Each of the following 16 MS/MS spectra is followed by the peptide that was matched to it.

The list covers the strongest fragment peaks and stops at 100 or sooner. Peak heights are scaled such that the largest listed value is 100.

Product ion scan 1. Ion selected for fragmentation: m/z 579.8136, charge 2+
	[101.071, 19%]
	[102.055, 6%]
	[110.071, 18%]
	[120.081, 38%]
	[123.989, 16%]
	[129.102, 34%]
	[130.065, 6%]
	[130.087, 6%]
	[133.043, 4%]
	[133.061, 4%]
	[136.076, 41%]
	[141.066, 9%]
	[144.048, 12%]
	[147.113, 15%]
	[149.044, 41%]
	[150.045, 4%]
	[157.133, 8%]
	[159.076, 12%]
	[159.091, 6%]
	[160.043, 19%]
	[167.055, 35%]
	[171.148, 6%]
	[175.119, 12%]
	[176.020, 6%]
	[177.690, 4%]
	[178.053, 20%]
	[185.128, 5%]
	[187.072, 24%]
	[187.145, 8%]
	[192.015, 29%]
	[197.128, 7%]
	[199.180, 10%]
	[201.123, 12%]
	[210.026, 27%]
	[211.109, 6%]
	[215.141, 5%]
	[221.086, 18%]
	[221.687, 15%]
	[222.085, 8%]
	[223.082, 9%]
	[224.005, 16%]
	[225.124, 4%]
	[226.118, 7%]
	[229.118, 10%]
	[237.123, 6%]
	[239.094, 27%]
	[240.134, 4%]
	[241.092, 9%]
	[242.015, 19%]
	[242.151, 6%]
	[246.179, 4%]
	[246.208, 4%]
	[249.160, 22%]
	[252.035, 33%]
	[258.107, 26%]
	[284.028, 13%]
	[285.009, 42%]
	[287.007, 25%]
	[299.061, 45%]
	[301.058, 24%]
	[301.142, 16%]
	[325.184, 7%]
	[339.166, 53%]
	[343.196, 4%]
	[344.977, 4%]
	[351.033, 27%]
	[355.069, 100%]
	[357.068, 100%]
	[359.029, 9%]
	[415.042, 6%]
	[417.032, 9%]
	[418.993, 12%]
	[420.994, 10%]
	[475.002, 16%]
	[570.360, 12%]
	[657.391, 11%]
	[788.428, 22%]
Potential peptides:
  GEAIMSPGGLVK (confidence 0.90)
Intensity explained: 13% | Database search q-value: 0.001
Ion assignments: 102.055 = imm(E), 129.102 = y1-H2O, 130.087 = y1-NH3, 147.113 = y1, 159.076 = a2, 187.072 = b2, 246.179 = y2, 258.107 = b3, 570.360 = y6, 657.391 = y7, 788.428 = y8

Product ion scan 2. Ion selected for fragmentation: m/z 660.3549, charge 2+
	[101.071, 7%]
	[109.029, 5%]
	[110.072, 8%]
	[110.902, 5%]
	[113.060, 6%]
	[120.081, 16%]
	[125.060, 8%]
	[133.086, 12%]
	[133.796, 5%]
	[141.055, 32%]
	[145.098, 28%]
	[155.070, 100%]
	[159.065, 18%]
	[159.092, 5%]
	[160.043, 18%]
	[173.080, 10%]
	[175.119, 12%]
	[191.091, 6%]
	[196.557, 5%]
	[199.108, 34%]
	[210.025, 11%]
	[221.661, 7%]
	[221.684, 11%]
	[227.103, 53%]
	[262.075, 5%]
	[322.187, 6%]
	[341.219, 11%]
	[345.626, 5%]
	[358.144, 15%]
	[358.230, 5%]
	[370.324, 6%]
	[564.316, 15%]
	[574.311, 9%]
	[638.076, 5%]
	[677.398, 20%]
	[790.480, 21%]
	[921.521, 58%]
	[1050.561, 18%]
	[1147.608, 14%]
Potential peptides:
  TAPEMLIELFR (confidence 0.99)
Intensity explained: 37% | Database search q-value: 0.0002
Ion assignments: 120.081 = imm(F), 145.098 = a2, 175.119 = y1, 322.187 = y2, 358.144 = internal PEM, 564.316 = y4, 574.311 = y9++, 677.398 = y5, 790.480 = y6, 921.521 = y7, 1050.561 = y8, 1147.608 = y9

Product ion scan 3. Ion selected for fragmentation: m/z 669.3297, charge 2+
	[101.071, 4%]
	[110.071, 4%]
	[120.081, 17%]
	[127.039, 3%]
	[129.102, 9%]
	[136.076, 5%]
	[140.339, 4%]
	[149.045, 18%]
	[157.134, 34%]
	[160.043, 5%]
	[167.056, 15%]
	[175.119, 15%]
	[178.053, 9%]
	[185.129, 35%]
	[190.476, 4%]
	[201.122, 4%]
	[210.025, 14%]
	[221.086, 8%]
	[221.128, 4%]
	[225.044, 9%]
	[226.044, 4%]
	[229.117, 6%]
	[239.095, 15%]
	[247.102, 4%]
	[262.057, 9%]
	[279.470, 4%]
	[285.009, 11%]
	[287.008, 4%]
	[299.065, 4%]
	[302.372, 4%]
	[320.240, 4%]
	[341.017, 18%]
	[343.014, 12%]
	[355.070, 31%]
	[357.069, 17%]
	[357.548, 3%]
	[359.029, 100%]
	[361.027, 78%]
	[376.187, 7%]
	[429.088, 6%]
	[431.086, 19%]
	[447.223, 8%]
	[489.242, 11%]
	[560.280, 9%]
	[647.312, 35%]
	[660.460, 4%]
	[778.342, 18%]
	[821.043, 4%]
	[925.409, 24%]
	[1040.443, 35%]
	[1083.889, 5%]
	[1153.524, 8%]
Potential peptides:
  ALIDFMSAAQDR (confidence 0.99)
Intensity explained: 34% | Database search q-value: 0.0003
Ion assignments: 101.071 = imm(Q), 120.081 = imm(F), 157.134 = a2, 175.119 = y1, 185.129 = b2, 376.187 = internal IDF, 489.242 = y4, 560.280 = y5, 647.312 = y6, 778.342 = y7, 925.409 = y8, 1040.443 = y9, 1153.524 = y10

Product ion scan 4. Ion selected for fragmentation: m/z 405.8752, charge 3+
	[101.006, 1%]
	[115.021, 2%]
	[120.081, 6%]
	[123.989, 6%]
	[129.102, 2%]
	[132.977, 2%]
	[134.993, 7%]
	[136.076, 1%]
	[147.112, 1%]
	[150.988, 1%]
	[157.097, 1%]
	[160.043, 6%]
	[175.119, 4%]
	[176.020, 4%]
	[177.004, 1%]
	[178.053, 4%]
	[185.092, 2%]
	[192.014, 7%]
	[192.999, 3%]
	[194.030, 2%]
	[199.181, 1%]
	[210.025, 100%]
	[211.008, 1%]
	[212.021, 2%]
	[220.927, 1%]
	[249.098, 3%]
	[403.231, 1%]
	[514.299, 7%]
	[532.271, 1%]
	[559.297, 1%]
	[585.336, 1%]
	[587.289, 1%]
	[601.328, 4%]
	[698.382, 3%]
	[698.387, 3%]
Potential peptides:
  FDRPAPELDR (confidence 0.90)
Intensity explained: 8% | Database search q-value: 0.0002
Ion assignments: 120.081 = imm(F), 175.119 = y1, 403.231 = y3, 532.271 = y4, 559.297 = a5, 587.289 = b5

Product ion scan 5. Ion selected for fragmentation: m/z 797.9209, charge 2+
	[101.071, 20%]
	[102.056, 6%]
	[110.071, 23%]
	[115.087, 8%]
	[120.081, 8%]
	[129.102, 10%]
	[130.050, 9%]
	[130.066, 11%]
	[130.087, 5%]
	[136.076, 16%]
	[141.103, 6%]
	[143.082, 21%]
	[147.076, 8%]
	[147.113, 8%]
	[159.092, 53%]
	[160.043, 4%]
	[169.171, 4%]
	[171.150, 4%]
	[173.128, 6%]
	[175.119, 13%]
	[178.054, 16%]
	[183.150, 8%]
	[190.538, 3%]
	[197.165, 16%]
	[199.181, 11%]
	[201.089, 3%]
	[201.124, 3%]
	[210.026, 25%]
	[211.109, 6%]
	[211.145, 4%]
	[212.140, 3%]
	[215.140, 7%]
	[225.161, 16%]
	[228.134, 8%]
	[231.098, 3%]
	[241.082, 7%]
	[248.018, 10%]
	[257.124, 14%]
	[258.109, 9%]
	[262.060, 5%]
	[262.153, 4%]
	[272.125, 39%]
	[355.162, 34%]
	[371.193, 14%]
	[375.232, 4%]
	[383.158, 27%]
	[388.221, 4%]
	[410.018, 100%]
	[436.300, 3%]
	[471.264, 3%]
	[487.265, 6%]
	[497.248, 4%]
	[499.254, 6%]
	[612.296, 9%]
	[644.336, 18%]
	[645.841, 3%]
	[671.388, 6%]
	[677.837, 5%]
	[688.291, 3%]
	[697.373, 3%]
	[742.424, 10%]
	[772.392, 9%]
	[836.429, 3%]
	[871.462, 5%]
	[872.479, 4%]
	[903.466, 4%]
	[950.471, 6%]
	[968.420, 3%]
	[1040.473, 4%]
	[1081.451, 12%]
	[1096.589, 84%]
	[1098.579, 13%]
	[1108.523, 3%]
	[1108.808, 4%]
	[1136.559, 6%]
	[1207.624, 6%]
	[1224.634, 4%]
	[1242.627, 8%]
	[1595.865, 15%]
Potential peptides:
  AAEVQPAWAALGPSAR (confidence 0.99)
Intensity explained: 32% | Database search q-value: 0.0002
Ion assignments: 101.071 = imm(Q), 102.056 = imm(E), 115.087 = a2, 143.082 = b2, 159.092 = imm(W), 175.119 = y1, 272.125 = b3, 371.193 = b4, 487.265 = y5, 499.254 = b5, 671.388 = y7, 742.424 = y8, 1096.589 = y11, 1207.624 = y12-NH3, 1224.634 = y12

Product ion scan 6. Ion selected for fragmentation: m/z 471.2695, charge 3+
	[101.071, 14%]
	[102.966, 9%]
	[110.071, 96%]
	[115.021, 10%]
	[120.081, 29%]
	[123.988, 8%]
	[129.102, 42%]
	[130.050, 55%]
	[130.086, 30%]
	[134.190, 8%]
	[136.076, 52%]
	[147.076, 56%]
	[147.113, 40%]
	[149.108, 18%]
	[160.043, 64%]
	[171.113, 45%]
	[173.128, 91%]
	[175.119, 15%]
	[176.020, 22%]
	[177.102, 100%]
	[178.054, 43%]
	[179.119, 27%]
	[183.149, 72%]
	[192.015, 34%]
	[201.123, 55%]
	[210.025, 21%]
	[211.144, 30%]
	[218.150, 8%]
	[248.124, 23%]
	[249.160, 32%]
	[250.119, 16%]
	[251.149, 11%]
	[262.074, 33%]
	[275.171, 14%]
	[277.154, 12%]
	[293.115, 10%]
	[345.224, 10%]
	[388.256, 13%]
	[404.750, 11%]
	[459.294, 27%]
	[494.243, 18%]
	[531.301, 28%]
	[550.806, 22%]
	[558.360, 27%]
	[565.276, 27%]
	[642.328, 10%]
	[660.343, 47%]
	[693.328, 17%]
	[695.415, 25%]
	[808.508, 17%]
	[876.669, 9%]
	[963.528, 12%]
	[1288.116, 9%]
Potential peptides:
  TPLYELHVALGAK (confidence 0.99)
Intensity explained: 33% | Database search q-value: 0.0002
Ion assignments: 110.071 = imm(H), 129.102 = y1-H2O, 130.086 = y1-NH3, 136.076 = imm(Y), 147.113 = y1, 171.113 = a2, 201.123 = y2-NH3, 218.150 = y2, 275.171 = y3, 388.256 = y4, 404.750 = y8++, 459.294 = y5, 550.806 = y10++, 558.360 = y6, 695.415 = y7, 808.508 = y8

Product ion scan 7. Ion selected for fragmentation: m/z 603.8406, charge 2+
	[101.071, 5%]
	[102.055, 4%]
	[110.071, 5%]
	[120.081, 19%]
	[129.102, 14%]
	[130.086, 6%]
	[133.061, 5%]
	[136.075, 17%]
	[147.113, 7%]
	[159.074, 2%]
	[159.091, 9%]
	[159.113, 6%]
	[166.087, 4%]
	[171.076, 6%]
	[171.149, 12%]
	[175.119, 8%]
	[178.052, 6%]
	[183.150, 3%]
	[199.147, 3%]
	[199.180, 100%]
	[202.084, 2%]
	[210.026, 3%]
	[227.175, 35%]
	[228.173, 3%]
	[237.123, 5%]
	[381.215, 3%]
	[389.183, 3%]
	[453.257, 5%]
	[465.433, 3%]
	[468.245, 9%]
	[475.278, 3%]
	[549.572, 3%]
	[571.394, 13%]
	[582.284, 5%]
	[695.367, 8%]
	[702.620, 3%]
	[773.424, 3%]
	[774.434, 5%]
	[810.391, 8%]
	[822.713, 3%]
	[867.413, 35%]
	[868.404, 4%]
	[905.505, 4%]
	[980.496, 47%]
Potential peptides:
  LIIGDLNSYAK (confidence 0.99)
Intensity explained: 64% | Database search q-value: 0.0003
Ion assignments: 129.102 = y1-H2O, 130.086 = y1-NH3, 136.075 = imm(Y), 147.113 = y1, 199.180 = a2, 227.175 = b2, 381.215 = y3, 468.245 = y4, 582.284 = y5, 695.367 = y6, 810.391 = y7, 867.413 = y8, 980.496 = y9

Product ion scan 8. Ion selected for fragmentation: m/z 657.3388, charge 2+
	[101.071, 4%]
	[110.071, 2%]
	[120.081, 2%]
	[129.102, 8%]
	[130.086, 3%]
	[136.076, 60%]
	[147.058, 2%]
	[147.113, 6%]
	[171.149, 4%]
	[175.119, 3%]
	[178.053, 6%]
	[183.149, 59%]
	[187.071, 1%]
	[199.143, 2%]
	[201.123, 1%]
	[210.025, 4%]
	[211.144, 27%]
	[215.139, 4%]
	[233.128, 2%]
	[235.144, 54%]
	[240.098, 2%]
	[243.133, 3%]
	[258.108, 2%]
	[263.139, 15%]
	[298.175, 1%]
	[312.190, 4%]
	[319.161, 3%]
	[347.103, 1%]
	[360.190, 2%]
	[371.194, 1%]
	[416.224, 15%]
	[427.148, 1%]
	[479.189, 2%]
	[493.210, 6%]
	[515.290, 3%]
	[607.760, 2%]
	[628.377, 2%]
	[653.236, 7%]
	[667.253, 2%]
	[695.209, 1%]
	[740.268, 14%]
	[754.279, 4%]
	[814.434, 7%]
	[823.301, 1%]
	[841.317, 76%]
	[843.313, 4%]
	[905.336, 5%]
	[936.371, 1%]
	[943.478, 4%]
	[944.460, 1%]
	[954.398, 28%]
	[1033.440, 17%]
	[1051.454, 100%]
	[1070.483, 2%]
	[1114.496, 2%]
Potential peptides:
  LEQEGEIVPGSR (confidence 0.90)
Intensity explained: 8% | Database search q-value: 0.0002
Ion assignments: 101.071 = imm(Q), 175.119 = y1, 215.139 = a2, 243.133 = b2, 371.194 = b3, 416.224 = y4, 515.290 = y5, 628.377 = y6, 814.434 = y8, 943.478 = y9

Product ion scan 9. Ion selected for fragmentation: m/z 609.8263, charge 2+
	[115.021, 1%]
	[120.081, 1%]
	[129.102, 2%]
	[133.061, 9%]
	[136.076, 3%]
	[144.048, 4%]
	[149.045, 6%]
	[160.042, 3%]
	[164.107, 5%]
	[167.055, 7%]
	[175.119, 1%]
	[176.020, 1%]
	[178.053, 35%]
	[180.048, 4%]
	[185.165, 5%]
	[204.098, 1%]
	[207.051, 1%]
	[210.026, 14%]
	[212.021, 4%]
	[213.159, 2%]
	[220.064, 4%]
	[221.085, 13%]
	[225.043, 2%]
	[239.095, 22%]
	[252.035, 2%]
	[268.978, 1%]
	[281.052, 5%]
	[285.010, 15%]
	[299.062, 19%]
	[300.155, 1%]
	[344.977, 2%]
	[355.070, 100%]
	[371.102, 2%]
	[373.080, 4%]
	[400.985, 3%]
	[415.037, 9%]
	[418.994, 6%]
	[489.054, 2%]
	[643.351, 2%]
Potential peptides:
  LADYIGQPSVR (confidence 0.90)
Intensity explained: 2% | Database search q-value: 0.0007
Ion assignments: 136.076 = imm(Y), 175.119 = y1, 300.155 = b3, 643.351 = y6

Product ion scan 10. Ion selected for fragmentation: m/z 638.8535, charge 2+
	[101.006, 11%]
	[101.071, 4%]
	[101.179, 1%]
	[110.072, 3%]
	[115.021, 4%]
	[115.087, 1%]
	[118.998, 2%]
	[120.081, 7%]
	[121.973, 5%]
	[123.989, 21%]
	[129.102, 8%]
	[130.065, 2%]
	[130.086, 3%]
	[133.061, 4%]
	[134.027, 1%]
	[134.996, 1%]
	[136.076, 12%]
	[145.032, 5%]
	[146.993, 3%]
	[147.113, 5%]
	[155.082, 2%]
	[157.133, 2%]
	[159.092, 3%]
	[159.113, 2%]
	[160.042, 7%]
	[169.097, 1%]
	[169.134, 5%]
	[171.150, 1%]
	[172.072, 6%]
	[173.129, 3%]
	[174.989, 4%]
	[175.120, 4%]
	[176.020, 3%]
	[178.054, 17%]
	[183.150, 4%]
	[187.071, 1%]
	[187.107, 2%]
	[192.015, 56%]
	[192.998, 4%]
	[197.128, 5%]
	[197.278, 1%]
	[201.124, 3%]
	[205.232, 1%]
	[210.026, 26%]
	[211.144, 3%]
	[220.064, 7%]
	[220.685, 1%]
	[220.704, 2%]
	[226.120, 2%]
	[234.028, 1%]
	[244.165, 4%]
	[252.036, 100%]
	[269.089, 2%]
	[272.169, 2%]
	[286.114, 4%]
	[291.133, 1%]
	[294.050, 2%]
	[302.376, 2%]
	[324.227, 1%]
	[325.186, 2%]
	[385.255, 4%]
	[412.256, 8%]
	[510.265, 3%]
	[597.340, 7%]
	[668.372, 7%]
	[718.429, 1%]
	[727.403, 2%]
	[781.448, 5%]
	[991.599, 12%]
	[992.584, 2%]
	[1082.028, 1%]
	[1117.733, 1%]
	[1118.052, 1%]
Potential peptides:
  NGNPLLAPDIPR (confidence 0.90)
Intensity explained: 12% | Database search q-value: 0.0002
Ion assignments: 172.072 = b2, 175.120 = y1, 269.089 = b3-NH3, 272.169 = y2, 286.114 = b3, 385.255 = y3, 597.340 = y5, 668.372 = y6, 781.448 = y7, 991.599 = y9

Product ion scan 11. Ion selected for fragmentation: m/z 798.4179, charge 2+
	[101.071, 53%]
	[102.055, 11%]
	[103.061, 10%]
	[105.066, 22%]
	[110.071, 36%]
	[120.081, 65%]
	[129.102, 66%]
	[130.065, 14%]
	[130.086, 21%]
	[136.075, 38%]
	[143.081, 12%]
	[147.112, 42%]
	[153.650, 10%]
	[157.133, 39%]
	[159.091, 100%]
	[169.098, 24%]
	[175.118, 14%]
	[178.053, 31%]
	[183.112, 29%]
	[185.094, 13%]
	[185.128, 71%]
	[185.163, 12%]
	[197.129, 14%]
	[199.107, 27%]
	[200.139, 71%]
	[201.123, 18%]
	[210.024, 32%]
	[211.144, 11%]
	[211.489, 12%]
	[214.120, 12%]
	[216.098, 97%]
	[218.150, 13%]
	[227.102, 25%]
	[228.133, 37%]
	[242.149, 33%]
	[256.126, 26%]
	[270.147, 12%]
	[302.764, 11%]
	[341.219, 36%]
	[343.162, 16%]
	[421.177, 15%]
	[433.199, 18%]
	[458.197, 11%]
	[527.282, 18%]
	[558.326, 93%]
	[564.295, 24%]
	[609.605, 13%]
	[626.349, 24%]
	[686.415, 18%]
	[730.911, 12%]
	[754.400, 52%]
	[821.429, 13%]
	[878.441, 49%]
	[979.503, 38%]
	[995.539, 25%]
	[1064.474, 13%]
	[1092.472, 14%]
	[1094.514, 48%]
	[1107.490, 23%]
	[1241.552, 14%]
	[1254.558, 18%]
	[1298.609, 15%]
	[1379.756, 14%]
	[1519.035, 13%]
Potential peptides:
  LALGFDTGSGLSTGTAK (confidence 0.99)
Intensity explained: 34% | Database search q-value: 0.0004
Ion assignments: 120.081 = imm(F), 129.102 = y1-H2O, 130.086 = y1-NH3, 147.112 = y1, 157.133 = a2, 185.128 = b2, 200.139 = y2-H2O, 201.123 = y2-NH3, 218.150 = y2, 242.149 = internal ALG, 564.295 = y6, 821.429 = y9, 878.441 = y10, 979.503 = y11, 1094.514 = y12, 1298.609 = y14

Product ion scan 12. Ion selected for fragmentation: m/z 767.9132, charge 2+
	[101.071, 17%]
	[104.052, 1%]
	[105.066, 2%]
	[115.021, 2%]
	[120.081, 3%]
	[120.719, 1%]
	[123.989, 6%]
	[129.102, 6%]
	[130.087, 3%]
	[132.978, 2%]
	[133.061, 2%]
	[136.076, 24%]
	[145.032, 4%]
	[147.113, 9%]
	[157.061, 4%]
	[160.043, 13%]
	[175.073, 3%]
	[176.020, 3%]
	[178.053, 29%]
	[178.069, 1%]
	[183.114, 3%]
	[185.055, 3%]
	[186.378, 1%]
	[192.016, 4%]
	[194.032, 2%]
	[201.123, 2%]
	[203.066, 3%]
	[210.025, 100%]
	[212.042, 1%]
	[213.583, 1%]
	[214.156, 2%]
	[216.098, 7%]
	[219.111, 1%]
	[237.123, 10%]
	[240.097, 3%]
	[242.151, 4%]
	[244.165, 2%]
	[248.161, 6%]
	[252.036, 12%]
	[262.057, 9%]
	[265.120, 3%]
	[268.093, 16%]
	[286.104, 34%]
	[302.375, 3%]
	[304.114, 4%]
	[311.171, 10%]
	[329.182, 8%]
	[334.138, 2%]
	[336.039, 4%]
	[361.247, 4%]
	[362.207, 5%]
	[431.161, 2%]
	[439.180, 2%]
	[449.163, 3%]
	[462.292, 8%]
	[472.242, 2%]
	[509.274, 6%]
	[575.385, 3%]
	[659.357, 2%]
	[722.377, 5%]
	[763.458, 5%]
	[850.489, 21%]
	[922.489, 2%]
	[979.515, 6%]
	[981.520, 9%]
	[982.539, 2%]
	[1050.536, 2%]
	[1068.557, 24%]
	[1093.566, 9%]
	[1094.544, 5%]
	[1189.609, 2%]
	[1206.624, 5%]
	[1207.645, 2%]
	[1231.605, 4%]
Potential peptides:
  ISQLNGTVNVFSQK (confidence 0.90)
Intensity explained: 19% | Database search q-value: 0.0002
Ion assignments: 101.071 = imm(Q), 120.081 = imm(F), 129.102 = y1-H2O, 130.087 = y1-NH3, 147.113 = y1, 183.114 = b2-H2O, 201.123 = b2, 311.171 = b3-H2O, 329.182 = b3, 362.207 = y3, 509.274 = y4, 722.377 = y6, 922.489 = y8, 979.515 = y9, 1093.566 = y10, 1189.609 = y11-NH3, 1206.624 = y11

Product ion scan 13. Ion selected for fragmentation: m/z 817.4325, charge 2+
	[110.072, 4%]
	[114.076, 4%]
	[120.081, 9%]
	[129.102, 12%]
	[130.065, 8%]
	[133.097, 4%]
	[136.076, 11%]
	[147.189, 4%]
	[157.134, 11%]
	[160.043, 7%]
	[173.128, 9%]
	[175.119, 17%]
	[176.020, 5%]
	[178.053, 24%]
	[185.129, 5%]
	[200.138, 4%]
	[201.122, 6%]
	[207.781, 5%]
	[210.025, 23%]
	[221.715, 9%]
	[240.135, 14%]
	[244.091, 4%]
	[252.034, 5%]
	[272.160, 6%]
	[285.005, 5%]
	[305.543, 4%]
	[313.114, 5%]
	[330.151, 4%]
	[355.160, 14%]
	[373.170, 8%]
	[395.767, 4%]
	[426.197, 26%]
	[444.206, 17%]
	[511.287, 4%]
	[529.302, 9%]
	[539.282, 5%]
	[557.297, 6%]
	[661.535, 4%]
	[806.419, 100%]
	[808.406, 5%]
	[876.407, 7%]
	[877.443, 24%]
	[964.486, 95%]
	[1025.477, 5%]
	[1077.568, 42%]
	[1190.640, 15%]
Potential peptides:
  LADGSIISAPGATGTFR (confidence 0.90)
Intensity explained: 65% | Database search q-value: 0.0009
Ion assignments: 120.081 = imm(F), 157.134 = a2, 173.128 = internal SI-CO, 175.119 = y1, 185.129 = b2, 201.122 = internal SI, 244.091 = internal ADG, 272.160 = a3, 373.170 = internal DGSI, 426.197 = b5-H2O, 444.206 = b5, 539.282 = y11++, 557.297 = b6, 806.419 = y8, 877.443 = y9, 964.486 = y10, 1077.568 = y11, 1190.640 = y12

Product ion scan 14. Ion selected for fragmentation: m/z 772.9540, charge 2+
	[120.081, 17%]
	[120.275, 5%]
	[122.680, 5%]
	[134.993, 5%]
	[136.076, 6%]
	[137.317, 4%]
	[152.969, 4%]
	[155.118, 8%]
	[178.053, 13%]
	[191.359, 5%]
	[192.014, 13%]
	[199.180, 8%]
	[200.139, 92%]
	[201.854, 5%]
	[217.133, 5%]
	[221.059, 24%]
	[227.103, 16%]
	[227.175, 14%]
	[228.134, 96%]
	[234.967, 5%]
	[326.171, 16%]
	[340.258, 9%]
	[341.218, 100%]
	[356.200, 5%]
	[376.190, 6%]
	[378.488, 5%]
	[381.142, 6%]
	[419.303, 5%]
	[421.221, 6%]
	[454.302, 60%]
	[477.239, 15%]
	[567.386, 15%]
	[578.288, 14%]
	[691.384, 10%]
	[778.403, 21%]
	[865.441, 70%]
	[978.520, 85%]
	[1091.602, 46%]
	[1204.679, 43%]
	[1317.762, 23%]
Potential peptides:
  NIILILSSITTNSR (confidence 0.99)
Intensity explained: 79% | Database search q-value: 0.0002
Ion assignments: 199.180 = internal II-CO, 200.139 = a2, 227.175 = internal II, 228.134 = b2, 340.258 = internal IIL, 341.218 = b3, 376.190 = y3, 454.302 = b4, 477.239 = y4, 567.386 = b5, 578.288 = y5, 778.403 = y7, 865.441 = y8, 978.520 = y9, 1091.602 = y10, 1204.679 = y11, 1317.762 = y12

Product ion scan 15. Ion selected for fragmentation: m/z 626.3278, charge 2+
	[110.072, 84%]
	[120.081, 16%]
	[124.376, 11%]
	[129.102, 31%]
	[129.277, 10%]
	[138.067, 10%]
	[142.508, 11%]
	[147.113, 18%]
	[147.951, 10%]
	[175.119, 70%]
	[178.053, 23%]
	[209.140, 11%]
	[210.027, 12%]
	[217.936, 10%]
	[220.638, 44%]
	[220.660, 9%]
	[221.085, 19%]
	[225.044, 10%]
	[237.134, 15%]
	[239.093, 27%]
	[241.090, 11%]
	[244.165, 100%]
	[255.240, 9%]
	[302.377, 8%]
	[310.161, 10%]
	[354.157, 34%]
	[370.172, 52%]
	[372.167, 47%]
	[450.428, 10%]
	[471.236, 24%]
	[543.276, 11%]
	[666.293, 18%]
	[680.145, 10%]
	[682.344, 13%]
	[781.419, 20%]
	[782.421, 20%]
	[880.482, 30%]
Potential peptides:
  FSHVVAEHTPK (confidence 0.99)
Intensity explained: 53% | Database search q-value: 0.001
Ion assignments: 110.072 = imm(H), 120.081 = imm(F), 129.102 = y1-H2O, 147.113 = y1, 209.140 = internal HV-CO, 237.134 = internal HV, 244.165 = y2, 354.157 = b3-H2O, 372.167 = b3, 471.236 = b4, 682.344 = y6, 781.419 = y7, 782.421 = y7 13C, 880.482 = y8

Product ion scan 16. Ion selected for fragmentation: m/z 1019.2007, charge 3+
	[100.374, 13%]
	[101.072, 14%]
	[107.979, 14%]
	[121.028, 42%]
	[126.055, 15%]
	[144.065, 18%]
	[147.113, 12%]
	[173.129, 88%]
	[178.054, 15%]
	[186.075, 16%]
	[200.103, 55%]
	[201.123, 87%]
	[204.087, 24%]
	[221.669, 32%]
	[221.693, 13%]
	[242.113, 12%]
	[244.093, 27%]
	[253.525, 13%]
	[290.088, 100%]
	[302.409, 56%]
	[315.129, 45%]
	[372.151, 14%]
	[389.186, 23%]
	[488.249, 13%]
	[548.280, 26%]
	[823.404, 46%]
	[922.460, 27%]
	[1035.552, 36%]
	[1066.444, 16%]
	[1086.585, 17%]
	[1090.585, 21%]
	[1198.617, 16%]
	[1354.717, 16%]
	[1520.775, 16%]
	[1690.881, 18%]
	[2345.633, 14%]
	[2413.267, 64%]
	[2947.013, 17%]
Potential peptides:
  SIAQDQPGSPTVALGLSNGQVLVFQHTYK (confidence 0.90)
Intensity explained: 53% | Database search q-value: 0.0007
Ion assignments: 101.072 = imm(Q), 147.113 = y1, 173.129 = a2, 200.103 = internal AQ, 201.123 = b2, 242.113 = internal PGS, 244.093 = internal QD, 315.129 = internal AQD, 372.151 = internal QDQ, 548.280 = y4, 823.404 = y6, 1035.552 = y8, 1086.585 = y20++, 1198.617 = y23-NH3++, 1520.775 = y13, 1690.881 = y15, 2413.267 = y23

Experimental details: The digest was prepared with trypsin. Instrument for these spectra: Orbitrap Fusion. Multiply charged fragments may be listed at their singly charged m/z, since the data were charge-deconvoluted.